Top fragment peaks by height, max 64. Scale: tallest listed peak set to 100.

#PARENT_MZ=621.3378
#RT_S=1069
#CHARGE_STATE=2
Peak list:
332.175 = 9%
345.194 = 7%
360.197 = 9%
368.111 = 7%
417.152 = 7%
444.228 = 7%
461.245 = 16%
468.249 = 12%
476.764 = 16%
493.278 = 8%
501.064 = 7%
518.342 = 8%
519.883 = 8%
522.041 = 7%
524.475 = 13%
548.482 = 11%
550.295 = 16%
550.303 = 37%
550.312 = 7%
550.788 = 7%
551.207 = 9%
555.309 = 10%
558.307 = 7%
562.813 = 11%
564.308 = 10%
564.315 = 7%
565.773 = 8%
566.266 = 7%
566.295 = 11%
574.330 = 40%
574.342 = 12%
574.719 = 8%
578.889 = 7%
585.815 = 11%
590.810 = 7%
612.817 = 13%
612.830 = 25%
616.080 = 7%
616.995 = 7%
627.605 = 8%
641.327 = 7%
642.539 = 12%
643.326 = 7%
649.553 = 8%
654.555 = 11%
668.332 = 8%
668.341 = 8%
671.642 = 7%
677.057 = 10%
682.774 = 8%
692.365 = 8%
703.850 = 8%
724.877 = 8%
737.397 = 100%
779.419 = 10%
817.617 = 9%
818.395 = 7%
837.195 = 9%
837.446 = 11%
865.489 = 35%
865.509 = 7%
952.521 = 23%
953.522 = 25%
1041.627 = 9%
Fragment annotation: 360.20 y3, 444.23 y4-NH3, 461.25 y4, 468.25 b9-H2O 2+, 476.76 y8 2+, 550.30 y9 2+, 555.31 b10 2+, 574.33 y5, 585.82 y10 2+, 612.82 precursor-NH3 2+, 668.34 b6, 737.40 y6, 865.49 y7, 952.52 y8, 953.52 b9
Candidate sequences:
- AAFSKYLTARN (99%)
Elemental formula: C56H88N16O16
Monoisotopic mass: 1240.6564 Da
Precursor mass error: +3.7 ppm
Residues the ladder does not order: none

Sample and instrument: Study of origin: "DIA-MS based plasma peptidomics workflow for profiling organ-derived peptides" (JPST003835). The biological source of the sample is Mus musculus. Recorded for this sample: material: liver; extract: endogenous peptide extract. Sample preparation did not include digestion with a protease. Data were collected on timsTOF HT.